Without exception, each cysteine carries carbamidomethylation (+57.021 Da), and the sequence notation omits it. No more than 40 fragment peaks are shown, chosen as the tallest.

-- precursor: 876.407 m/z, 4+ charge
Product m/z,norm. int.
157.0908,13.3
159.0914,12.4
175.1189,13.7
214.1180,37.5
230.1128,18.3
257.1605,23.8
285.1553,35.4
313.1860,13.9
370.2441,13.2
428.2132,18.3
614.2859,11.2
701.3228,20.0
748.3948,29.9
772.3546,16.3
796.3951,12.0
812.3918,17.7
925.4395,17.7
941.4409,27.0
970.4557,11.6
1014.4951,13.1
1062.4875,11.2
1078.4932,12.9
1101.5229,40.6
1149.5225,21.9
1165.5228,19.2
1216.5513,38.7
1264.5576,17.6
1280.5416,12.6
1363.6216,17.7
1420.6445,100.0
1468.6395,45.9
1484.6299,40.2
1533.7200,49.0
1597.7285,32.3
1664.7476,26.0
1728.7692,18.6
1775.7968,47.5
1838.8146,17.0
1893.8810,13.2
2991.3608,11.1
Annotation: {"y(1)": 175.12, "y(6)": 812.39, "y(7)": 941.44, "y(8)": 1078.49, "y(9)": 1165.52, "y(10)": 1280.54, "y(12)": 1484.63, "y(13)": 1597.73, "y(14)": 1728.77, "b(3)": 214.12, "b(4)": 285.16, "b(30)++": 1664.75, "y(6)-CH4SO": 748.39, "y(8)-CH4SO": 1014.50, "y(9)-CH4SO": 1101.52, "y(10)-CH4SO": 1216.55, "y(11)-CH4SO": 1363.62, "y(12)-CH4SO": 1420.64, "y(13)-CH4SO": 1533.72, "y(15)-H2O": 1838.81, "y(16)-CH4SO": 1893.88, "a(4)": 257.16, "internal-PSK": 313.19, "internal-DPSK": 428.21, "internal-PSKDWS": 701.32, "immonium W": 159.09}
Putative peptide: GVGAIDPSKDWSANFTQMLGFDSHEFTELM(ox)R
How sure: 85%
PTMs: oxidation on M30; Molecular formula: C154H228N40O50S2; Calculated monoisotopic mass: 3501.5969 Da; Share of listed intensity explained: 72%; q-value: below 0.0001; Protein: Citrate synthase (g.23397, A0A1B6FW63); Observed mass: 3501.599 Da

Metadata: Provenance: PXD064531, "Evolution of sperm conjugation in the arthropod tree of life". Recorded for this sample: organism: Cuerna striata; material: spermatostyles (pooled from several males); extract: SDS-PAGE gel slice, in-gel tryptic digest; fraction: gel slice 3. The protease used was trypsin. Tandem mass spectra were obtained on Orbitrap Fusion Lumos.